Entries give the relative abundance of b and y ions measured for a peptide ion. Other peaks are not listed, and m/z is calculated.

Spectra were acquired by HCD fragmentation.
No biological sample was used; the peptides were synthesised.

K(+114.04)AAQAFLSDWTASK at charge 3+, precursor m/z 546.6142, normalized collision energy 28
#1 [147.113, 3.0] (y1)
#2 [234.145, 5.0] (y2)
#3 [257.143, 3.0] (b4++)
#4 [292.661, 3.0] (b5++)
#5 [305.182, 7.0] (y3)
#6 [314.182, 2.0] (b2)
#7 [366.195, 9.0] (b6++)
#8 [385.219, 4.0] (b3)
#9 [397.688, 3.0] (y7++)
#10 [406.230, 10.0] (y4)
#11 [422.737, 3.0] (b7++)
#12 [454.230, 4.0] (y8++)
#13 [466.253, 3.0] (b8++)
#14 [513.278, 13.0] (b4)
#15 [527.764, 1.0] (y9++)
#16 [584.315, 68.0] (b5)
#17 [592.309, 19.0] (y5)
#18 [707.336, 23.0] (y6)
#19 [731.383, 66.0] (b6)
#20 [794.368, 100.0] (y7)
#21 [844.468, 6.0] (b7)
#22 [907.452, 43.0] (y8)
#23 [1046.526, 2.0] (b9)
#24 [1054.520, 5.0] (y9)
#25 [1125.557, 2.0] (y10)

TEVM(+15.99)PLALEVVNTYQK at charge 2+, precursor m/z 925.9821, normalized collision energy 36
#1 [147.113, 5.0] (y1)
#2 [231.098, 100.0] (b2)
#3 [275.171, 13.0] (y2)
#4 [330.166, 64.0] (b3)
#5 [438.235, 14.0] (y3)
#6 [477.201, 15.0] (b4)
#7 [539.282, 17.0] (y4)
#8 [574.254, 1.0] (b5)
#9 [653.325, 33.0] (y5)
#10 [752.394, 26.0] (y6)
#11 [851.462, 15.0] (y7)
#12 [980.505, 18.0] (y8)
#13 [1093.589, 17.0] (y9)
#14 [1164.626, 19.0] (y10)
#15 [1277.710, 4.0] (y11)
#16 [1374.763, 26.0] (y12)

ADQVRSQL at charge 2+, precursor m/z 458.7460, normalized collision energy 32
#1 [132.102, 36.0] (y1)
#2 [187.071, 47.0] (b2)
#3 [315.130, 29.0] (b3)
#4 [503.294, 69.0] (y4)
#5 [570.299, 13.0] (b5)
#6 [602.362, 100.0] (y5)
#7 [657.331, 16.0] (b6)
#8 [730.421, 98.0] (y6)
#9 [785.390, 25.0] (b7)
#10 [845.448, 31.0] (y7)

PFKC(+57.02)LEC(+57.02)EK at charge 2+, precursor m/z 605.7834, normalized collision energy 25
#1 [147.113, 19.0] (y1)
#2 [245.128, 64.0] (b2)
#3 [276.155, 7.0] (y2)
#4 [373.223, 26.0] (b3)
#5 [436.186, 29.0] (y3)
#6 [483.723, 91.0] (y7++)
#7 [532.731, 9.0] (b8++)
#8 [533.254, 13.0] (b4)
#9 [557.257, 87.0] (y8++)
#10 [565.229, 21.0] (y4)
#11 [646.338, 10.0] (b5)
#12 [678.313, 25.0] (y5)
#13 [775.381, 18.0] (b6)
#14 [838.343, 100.0] (y6)
#15 [935.411, 6.0] (b7)
#16 [966.438, 93.0] (y7)
#17 [1064.454, 14.0] (b8)
#18 [1113.507, 27.0] (y8)

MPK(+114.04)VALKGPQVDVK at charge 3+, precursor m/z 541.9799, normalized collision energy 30
#1 [147.113, 27.0] (y1)
#2 [229.101, 3.0] (b2)
#3 [246.181, 88.0] (y2)
#4 [343.198, 5.0] (y6++)
#5 [361.208, 6.0] (y3)
#6 [371.708, 6.0] (y7++)
#7 [435.756, 8.0] (y8++)
#8 [460.277, 5.0] (y4)
#9 [470.276, 5.0] (b8++)
#10 [471.238, 17.0] (b3)
#11 [527.816, 8.0] (y10++)
#12 [570.307, 13.0] (b4)
#13 [577.351, 6.0] (y11++)
#14 [588.335, 3.0] (y5)
#15 [632.366, 5.0] (b11++)
#16 [641.344, 12.0] (b5)
#17 [685.388, 14.0] (y6)
#18 [689.879, 62.0] (b12++)
#19 [698.420, 20.0] (y12++)
#20 [739.413, 8.0] (b13++)
#21 [742.409, 36.0] (y7)
#22 [746.946, 100.0] (y13++)
#23 [754.428, 19.0] (b6)
#24 [870.504, 6.0] (y8)
#25 [882.523, 4.0] (b7)
#26 [939.544, 3.0] (b8)
#27 [1054.625, 4.0] (y10)
#28 [1153.694, 3.0] (y11)

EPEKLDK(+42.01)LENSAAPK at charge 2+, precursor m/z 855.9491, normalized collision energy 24
#1 [244.166, 100.0] (y2)
#2 [315.203, 20.0] (y3)
#3 [587.315, 9.0] (y6)
#4 [597.324, 7.0] (b5)
#5 [678.380, 22.0] (y12++)
#6 [712.351, 8.0] (b6)
#7 [716.357, 19.0] (y7)
#8 [742.901, 18.0] (y13++)
#9 [791.428, 39.0] (y14++)
#10 [829.441, 8.0] (y8)
#11 [999.547, 21.0] (y9)
#12 [1114.574, 36.0] (y10)
#13 [1227.658, 32.0] (y11)
#14 [1467.733, 27.0] (b13)

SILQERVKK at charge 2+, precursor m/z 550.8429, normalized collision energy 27
#1 [147.113, 56.0] (y1)
#2 [201.123, 55.0] (b2)
#3 [275.208, 14.0] (y2)
#4 [314.207, 14.0] (b3)
#5 [374.276, 3.0] (y3)
#6 [394.243, 7.0] (y6++)
#7 [450.785, 100.0] (y7++)
#8 [477.790, 11.0] (b8++)
#9 [507.327, 9.0] (y8++)
#10 [530.377, 18.0] (y4)
#11 [571.309, 5.0] (b5)
#12 [659.420, 21.0] (y5)
#13 [727.410, 6.0] (b6)
#14 [787.478, 39.0] (y6)
#15 [826.478, 21.0] (b7)
#16 [900.562, 54.0] (y7)
#17 [954.573, 63.0] (b8)

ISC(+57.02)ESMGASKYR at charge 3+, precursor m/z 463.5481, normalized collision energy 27
#1 [175.119, 4.0] (y1)
#2 [201.123, 10.0] (b2)
#3 [338.182, 3.0] (y2)
#4 [341.188, 2.0] (y6++)
#5 [406.708, 2.0] (y7++)
#6 [450.224, 10.0] (y8++)
#7 [466.277, 3.0] (y3)
#8 [514.745, 11.0] (y9++)
#9 [553.309, 8.0] (y4)
#10 [594.760, 47.0] (y10++)
#11 [624.346, 4.0] (y5)
#12 [638.276, 100.0] (y11++)
#13 [681.368, 23.0] (y6)
#14 [812.408, 9.0] (y7)
#15 [899.440, 20.0] (y8)
#16 [1028.483, 10.0] (y9)

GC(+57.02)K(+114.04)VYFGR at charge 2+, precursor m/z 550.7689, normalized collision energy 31
#1 [175.119, 7.0] (y1)
#2 [218.059, 14.0] (b2)
#3 [232.140, 22.0] (y2)
#4 [379.209, 32.0] (y3)
#5 [442.243, 13.0] (y6++)
#6 [460.197, 24.0] (b3)
#7 [522.258, 21.0] (y7++)
#8 [542.272, 100.0] (y4)
#9 [559.266, 9.0] (b4)
#10 [641.341, 97.0] (y5)
#11 [722.329, 3.0] (b5)
#12 [869.397, 2.0] (b6)
#13 [883.478, 55.0] (y6)